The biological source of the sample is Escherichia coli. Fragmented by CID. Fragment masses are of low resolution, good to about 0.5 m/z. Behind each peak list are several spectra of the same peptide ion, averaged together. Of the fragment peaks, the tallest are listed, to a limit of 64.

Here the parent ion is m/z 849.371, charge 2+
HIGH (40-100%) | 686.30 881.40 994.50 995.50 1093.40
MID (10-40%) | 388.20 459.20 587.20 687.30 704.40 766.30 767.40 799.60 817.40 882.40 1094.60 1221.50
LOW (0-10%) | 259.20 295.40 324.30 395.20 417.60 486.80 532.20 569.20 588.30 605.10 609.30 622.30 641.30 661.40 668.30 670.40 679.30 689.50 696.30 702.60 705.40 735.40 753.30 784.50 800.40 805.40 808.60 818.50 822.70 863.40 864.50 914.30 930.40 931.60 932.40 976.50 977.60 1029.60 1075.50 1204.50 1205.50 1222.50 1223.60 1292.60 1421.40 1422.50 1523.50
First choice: EM(+15.99)EAQVLDSM(+15.99)DLER (99%)
Modified residues: oxidation on M2 and oxidation on M10
Calculated monoisotopic mass: 1696.7284 Da
Explained intensity: 83%
Source protein: Elongation factor 4 (lepA, P60785)
Residues: 35-48
Residues the ladder does not order: E1-M2, D11-E13
Annotation:
y4: 532.20
y5: 679.30
y6: 766.30
y7: 881.40
y8: 994.50
y9: 1093.40
y10: 1221.50
y11: 1292.60
y12: 1421.40
b5: 605.10
b6: 704.40
b7: 817.40
b8: 932.40
b13: 1523.50
y5-H2O: 661.40
y7-H2O: 863.40
y8-H2O: 976.50
y9-H2O: 1075.50
y10-NH3: 1204.50
b2-H2O: 259.20
b3-H2O: 388.20
b4-H2O: 459.20
b5-H2O: 587.20
b6-H2O: 686.30
b8-H2O: 914.30
b6 M+1: 705.40
y6 M+1: 767.40
b7 M+1: 818.50
y7-H2O M+1: 864.50
y7 M+1: 882.40
y8-H2O M+1: 977.60
y8 M+1: 995.50
y9 M+1: 1094.60
y10-NH3 M+1: 1205.50
y10 M+1: 1222.50
y12 M+1: 1422.50